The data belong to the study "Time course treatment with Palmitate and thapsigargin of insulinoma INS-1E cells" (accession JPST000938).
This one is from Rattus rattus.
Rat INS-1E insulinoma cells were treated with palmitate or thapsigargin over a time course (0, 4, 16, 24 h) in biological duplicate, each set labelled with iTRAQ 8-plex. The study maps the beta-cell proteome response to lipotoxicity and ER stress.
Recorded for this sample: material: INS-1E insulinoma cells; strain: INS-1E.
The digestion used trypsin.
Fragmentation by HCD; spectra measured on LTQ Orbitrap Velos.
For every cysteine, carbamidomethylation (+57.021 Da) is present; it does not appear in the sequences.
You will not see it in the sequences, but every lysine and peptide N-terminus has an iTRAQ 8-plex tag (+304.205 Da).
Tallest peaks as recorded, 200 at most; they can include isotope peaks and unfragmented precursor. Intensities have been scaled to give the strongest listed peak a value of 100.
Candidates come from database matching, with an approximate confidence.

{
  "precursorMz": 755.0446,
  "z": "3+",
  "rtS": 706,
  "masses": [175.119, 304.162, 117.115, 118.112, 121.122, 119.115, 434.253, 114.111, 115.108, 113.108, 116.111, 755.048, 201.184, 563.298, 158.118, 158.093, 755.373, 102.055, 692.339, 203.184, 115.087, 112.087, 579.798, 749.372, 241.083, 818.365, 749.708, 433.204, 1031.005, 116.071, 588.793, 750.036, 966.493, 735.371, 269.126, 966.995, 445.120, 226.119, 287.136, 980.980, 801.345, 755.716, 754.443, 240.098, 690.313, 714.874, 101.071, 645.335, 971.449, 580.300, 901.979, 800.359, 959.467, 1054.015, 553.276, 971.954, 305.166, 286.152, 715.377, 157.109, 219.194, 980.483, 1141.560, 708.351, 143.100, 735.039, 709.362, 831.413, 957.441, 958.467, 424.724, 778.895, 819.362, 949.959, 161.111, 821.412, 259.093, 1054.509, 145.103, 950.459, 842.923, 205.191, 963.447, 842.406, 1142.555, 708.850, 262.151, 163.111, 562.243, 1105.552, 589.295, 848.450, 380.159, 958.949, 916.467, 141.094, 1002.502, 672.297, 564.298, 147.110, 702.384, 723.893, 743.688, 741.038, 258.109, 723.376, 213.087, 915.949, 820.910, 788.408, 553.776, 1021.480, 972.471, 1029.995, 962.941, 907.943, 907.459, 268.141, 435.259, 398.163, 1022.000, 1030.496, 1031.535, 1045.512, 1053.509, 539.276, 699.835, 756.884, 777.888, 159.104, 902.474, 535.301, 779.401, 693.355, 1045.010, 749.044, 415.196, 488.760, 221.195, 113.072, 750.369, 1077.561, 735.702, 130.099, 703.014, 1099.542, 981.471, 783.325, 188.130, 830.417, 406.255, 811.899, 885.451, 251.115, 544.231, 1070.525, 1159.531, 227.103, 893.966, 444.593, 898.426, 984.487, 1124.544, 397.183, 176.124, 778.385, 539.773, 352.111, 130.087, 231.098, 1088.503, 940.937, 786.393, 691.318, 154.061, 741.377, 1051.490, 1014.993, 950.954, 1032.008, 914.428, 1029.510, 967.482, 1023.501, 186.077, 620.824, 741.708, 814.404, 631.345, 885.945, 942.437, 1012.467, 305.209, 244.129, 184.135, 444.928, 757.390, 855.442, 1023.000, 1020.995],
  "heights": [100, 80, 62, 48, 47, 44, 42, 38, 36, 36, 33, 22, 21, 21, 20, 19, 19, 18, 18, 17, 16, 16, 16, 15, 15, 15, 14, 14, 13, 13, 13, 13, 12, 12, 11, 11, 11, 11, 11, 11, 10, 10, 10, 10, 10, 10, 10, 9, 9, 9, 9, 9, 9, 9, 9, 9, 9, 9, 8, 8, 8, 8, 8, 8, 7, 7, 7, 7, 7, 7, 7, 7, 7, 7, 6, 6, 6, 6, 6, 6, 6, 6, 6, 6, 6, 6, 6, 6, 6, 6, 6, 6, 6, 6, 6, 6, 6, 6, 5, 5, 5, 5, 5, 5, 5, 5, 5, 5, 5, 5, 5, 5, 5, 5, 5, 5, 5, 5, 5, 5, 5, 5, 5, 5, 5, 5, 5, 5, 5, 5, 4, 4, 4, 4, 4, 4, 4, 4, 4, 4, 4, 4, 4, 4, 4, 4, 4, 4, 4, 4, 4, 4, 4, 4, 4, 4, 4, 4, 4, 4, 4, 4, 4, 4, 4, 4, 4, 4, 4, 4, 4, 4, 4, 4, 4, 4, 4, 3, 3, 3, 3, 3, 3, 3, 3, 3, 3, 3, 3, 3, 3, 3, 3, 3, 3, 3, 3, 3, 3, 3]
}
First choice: EEERQEALRQQEEER (99%)
Mods: only the fixed ones
Chemical formula: C84[13C]7H151N30[15N]O36
Calculated monoisotopic mass: 2262.1143 Da
Precursor mass error: -1.0 ppm
Share of listed intensity explained: 66%
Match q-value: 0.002
Labelled peaks: 175.12 y1; 304.16 y2; 117.12 reporter; 118.11 reporter; 121.12 reporter; 119.12 reporter; 434.25 b1; 114.11 reporter; 115.11 reporter; 113.11 reporter; 116.11 reporter; 755.05 parent³⁺; 563.30 b2; 158.09 y1-NH3; 755.37 parent³⁺ M+1; 102.06 imm(E); 692.34 b3; 112.09 imm(R-NH3); 579.80 y9²⁺; 749.37 parent-NH3³⁺; 241.08 int EE-H2O; 818.37 y6; 749.71 parent-NH3³⁺ M+1; 433.20 y3; 588.79 b7²⁺; 750.04 parent-NH3³⁺ M+2; 287.14 y2-NH3; 980.98 b13²⁺ M+1; 801.35 y6-NH3; 755.72 parent³⁺ M+2; 240.10 int QE-H2O; 690.31 y5; 714.87 b9-NH3²⁺; 101.07 imm(Q); 645.34 b8²⁺; 580.30 y9²⁺ M+1; 800.36 y6-H2O; 959.47 b5-NH3; 553.28 b6²⁺; 305.17 y2 M+1; 286.15 y2-H2O; 715.38 b9-NH3²⁺ M+1; 157.11 y1-H2O; 980.48 b13²⁺; 1141.56 y9-NH3; 708.35 y11²⁺; 709.36 y11²⁺ M+2; 831.41 b4-NH3; 957.44 y7-NH3; 424.72 b4²⁺; 778.90 b10-NH3²⁺; 819.36 y6 M+1; 259.09 int EE; 842.92 b11-NH3²⁺; 842.41 y13-NH3²⁺; 1142.56 y9-NH3 M+1; 708.85 y11²⁺ M+1; 562.24 y4; 1105.55 b6; 589.30 b7²⁺ M+1; 848.45 b4; 672.30 y5-H2O; 564.30 b2 M+1; 258.11 int QE; 723.38 b9²⁺; 553.78 b6²⁺ M+1; 907.46 b12-NH3²⁺; 435.26 b1 M+1; 1045.51 b14²⁺ M+1; 699.84 y11-NH3²⁺; 777.89 y12-NH3²⁺; 535.30 a2; 779.40 b10-NH3²⁺ M+1; 1045.01 b14²⁺; 749.04 parent-H2O³⁺; 415.20 y3-H2O; 488.76 b5²⁺; 750.37 parent-NH3³⁺ M+3; 1077.56 a6; 981.47 b13²⁺ M+2; 830.42 b4-H2O; 406.26 a1; 544.23 y4-H2O; 1070.53 y8-NH3; 176.12 y1 M+1; 778.39 y12-NH3²⁺ M+1; 231.10 int EE-CO; 1088.50 b6-NH3; 786.39 y12²⁺; 691.32 y5 M+1; 305.21 intact tag